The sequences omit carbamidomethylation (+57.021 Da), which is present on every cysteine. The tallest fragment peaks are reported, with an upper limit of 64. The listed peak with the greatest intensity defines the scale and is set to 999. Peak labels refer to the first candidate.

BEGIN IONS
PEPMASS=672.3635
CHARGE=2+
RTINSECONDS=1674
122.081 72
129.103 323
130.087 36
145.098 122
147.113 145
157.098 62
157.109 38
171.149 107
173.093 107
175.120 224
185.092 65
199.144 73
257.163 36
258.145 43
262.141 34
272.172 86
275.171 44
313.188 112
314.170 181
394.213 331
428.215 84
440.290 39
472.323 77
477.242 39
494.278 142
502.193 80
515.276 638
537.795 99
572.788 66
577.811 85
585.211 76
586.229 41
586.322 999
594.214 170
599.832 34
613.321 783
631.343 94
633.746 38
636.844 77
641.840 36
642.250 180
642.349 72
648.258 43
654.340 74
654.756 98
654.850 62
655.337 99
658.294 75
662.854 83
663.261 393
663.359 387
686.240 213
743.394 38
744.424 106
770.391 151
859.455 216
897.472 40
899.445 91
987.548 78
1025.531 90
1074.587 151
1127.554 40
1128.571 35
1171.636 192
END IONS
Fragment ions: 147.113 = y1+ +K, 275.171 = y2+ +Q, 631.343 = y5+ +NQ[Deamidated]L, 744.424 = y6+ +I, 859.455 = y7+ +D, 987.548 = y8+ +K, 494.278 = y8++, 1074.587 = y9+ +S, 537.795 = y9++, 1171.636 = y10+ +P, 586.322 = y10++, 636.844 = y11++ +T, 173.093 = b2+ +AT, 129.103 = y1-H2O+, 130.087 = y1-NH3+, 257.163 = y2-H2O+, 258.145 = y2-NH3+, 577.811 = y10-NH3++, 145.098 = a2+, 663.359 = precursor-H2O++, 313.188 = internal-PSK, 428.215 = internal-PSKD
Rank 1: ATPSKDINQ[Deamidated]LQK 55% / ATPSKDIN[Deamidated]QLQK 45%
Source protein: Villin-like protein (VILL, O15195) | Neutral mass: 1342.712 Da

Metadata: The sample was taken from Homo sapiens. For these spectra the fragmentation method was HCD.